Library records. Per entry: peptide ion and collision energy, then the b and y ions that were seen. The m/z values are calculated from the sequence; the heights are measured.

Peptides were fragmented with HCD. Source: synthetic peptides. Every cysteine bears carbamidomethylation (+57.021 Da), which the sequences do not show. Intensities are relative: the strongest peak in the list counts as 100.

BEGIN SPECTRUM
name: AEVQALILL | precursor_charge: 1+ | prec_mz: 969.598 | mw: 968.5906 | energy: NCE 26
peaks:
201.087: 4.0 b2
245.186: 2.0 y2
300.155: 4.0 b3
428.214: 10.0 b4
499.251: 34.0 b5
612.335: 100.0 b6
670.450: 3.0 y6
725.419: 81.0 b7
838.503: 25.0 b8
END SPECTRUM

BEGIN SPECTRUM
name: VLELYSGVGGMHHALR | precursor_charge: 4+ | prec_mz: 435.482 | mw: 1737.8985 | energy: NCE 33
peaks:
175.119: 25.0 y1
213.160: 28.0 b2
248.653: 6.0 y4^2+
274.478: 1.0 y7^3+
288.203: 9.0 y2
293.485: 2.0 y8^3+
317.183: 27.0 y5^2+
342.202: 29.0 b3
359.240: 26.0 y3
382.703: 6.0 y6^2+
411.214: 13.0 y7^2+
439.724: 100.0 y8^2+
455.286: 9.0 b4
489.259: 15.0 y9^2+
496.299: 52.0 y4
517.769: 25.0 y10^2+
561.285: 19.0 y11^2+
618.350: 2.0 b5
633.358: 21.0 y5
642.817: 4.0 y12^2+
762.403: 1.0 b7
764.398: 3.0 y6
821.420: 4.0 y7
878.441: 18.0 y8
END SPECTRUM

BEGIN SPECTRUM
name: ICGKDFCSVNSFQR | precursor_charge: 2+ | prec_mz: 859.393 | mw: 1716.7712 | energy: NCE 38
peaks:
175.119: 50.0 y1
274.122: 28.0 b2
303.178: 19.0 y2
331.143: 11.0 b3
450.246: 14.0 y3
459.238: 3.0 b4
537.278: 29.0 y4
574.265: 14.0 b5
651.321: 54.0 y5
694.325: 10.0 y11^2+
721.334: 3.0 b6
722.836: 6.0 y12^2+
750.389: 22.0 y6
802.851: 10.0 y13^2+
837.421: 69.0 y7
997.452: 90.0 y8
1144.520: 99.0 y9
1259.547: 100.0 y10
1387.642: 9.0 y11
1444.664: 40.0 y12
END SPECTRUM

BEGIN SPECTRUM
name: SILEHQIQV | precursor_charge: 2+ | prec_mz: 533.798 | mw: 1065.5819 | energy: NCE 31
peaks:
118.086: 26.0 y1
201.123: 65.0 b2
246.145: 22.0 y2
314.207: 9.0 b3
354.687: 7.0 b6^2+
580.309: 22.0 b5
624.346: 13.0 y5
708.367: 100.0 b6
753.389: 8.0 y6
821.452: 75.0 b7
866.473: 38.0 y7
949.510: 17.0 b8
END SPECTRUM

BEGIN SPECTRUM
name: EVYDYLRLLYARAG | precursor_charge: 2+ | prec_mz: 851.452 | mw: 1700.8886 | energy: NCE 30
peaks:
147.076: 2.0 y2
229.118: 10.0 b2
303.178: 3.0 y3
374.215: 3.0 y4
460.277: 2.0 y8^2+
507.209: 5.0 b4
516.819: 2.0 y9^2+
537.278: 9.0 y5
598.351: 100.0 y10^2+
650.362: 8.0 y6
655.864: 7.0 y11^2+
670.272: 2.0 b5
737.396: 5.0 y12^2+
763.446: 12.0 y7
778.417: 26.0 b12^2+
786.930: 20.0 y13^2+
813.936: 4.0 b13^2+
939.457: 4.0 b7
1052.541: 3.0 b8
1165.625: 5.0 b9
1328.688: 3.0 b10
1399.726: 3.0 b11
END SPECTRUM

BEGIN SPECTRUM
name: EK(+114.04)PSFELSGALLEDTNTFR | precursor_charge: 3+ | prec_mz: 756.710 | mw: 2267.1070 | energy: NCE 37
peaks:
175.119: 29.0 y1
322.187: 10.0 y2
372.188: 20.0 b2
423.235: 7.0 y3
537.278: 16.0 y4
638.326: 72.0 y5
703.341: 9.0 b5
753.353: 62.0 y6
832.384: 30.0 b6
882.395: 100.0 y7
995.479: 78.0 y8
1089.521: 10.0 b9
1108.563: 24.0 y9
1160.558: 10.0 b10
1179.600: 6.0 y10
1236.622: 11.0 y11
1323.654: 12.0 y12
END SPECTRUM

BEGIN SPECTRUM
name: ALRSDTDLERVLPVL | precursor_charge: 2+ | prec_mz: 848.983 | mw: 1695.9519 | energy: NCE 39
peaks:
132.102: 3.0 y1
185.128: 27.0 b2
231.170: 13.0 y2
328.223: 39.0 y3
341.230: 27.0 b3
380.185: 5.0 b7^2+
428.262: 5.0 b4
436.727: 3.0 b8^2+
441.307: 8.0 y4
501.249: 5.0 b9^2+
543.289: 59.0 b5
579.299: 54.0 b10^2+
628.833: 13.0 b11^2+
644.336: 6.0 b6
685.375: 12.0 b12^2+
696.477: 18.0 y6
733.902: 4.0 b13^2+
756.923: 7.0 y13^2+
759.363: 100.0 b7
783.436: 9.0 b14^2+
813.465: 2.0 y14^2+
825.519: 20.0 y7
872.447: 25.0 b8
938.603: 48.0 y8
1001.490: 22.0 b9
1053.630: 9.0 y9
1154.678: 29.0 y10
1269.705: 12.0 y11
1356.737: 30.0 y12
END SPECTRUM

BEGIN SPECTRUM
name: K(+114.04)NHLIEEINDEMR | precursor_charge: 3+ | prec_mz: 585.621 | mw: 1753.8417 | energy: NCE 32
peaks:
175.119: 14.0 y1
304.169: 6.0 b4^2+
306.159: 20.0 y2
332.640: 2.0 y5^2+
357.188: 3.0 b2
360.711: 6.0 b5^2+
425.233: 9.0 b6^2+
435.202: 27.0 y3
489.754: 13.0 b7^2+
494.247: 13.0 b3
550.229: 29.0 y4
607.331: 25.0 b4
664.272: 100.0 y5
720.415: 14.0 b5
777.356: 29.0 y6
849.458: 14.0 b6
906.399: 21.0 y7
978.500: 33.0 b7
1035.441: 22.0 y8
1148.525: 7.0 y9
END SPECTRUM

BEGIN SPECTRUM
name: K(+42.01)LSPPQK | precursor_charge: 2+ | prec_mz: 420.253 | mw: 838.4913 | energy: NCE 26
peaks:
147.113: 9.0 y1
275.171: 2.0 y2
284.197: 27.0 b2
371.229: 19.0 b3
372.224: 19.0 y3
468.282: 2.0 b4
469.277: 41.0 y4
556.309: 100.0 y5
565.334: 2.0 b5
669.393: 18.0 y6
693.393: 3.0 b6
END SPECTRUM

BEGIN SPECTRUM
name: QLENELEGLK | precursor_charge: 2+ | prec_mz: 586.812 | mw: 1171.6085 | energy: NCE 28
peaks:
147.113: 42.0 y1
242.150: 27.0 b2
260.197: 8.0 y2
317.218: 55.0 y3
371.193: 7.0 b3
446.261: 40.0 y4
466.240: 3.0 y8^2+
559.345: 48.0 y5
688.388: 35.0 y6
802.430: 71.0 y7
931.473: 100.0 y8
1044.557: 14.0 y9
END SPECTRUM

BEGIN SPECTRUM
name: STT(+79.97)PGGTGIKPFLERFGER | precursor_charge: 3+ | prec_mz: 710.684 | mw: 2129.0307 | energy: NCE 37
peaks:
175.119: 27.0 y1
181.095: 9.0 y3^2+
189.087: 14.0 b2
332.680: 4.0 y5^2+
370.101: 6.0 b3
508.251: 5.0 y4
575.804: 34.0 y9^2+
639.851: 25.0 y10^2+
664.353: 7.0 y5
696.393: 14.0 y11^2+
724.904: 38.0 y12^2+
775.428: 20.0 y13^2+
803.939: 72.0 y14^2+
832.449: 77.0 y15^2+
880.976: 100.0 y16^2+
1150.600: 9.0 y9
END SPECTRUM

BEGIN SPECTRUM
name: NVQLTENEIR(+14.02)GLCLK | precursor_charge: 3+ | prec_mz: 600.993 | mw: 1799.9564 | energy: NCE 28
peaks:
147.113: 6.0 y1
214.119: 27.0 b2
260.197: 4.0 y2
342.177: 16.0 b3
420.228: 5.0 y3
437.271: 4.0 y7^2+
455.261: 2.0 b4
501.792: 2.0 y8^2+
558.813: 12.0 y9^2+
590.333: 4.0 y5
623.335: 18.0 y10^2+
673.858: 67.0 y11^2+
730.401: 84.0 y12^2+
760.450: 3.0 y6
794.430: 100.0 y13^2+
843.964: 2.0 y14^2+
873.534: 3.0 y7
1116.619: 3.0 y9
1245.662: 2.0 y10
1346.710: 5.0 y11
END SPECTRUM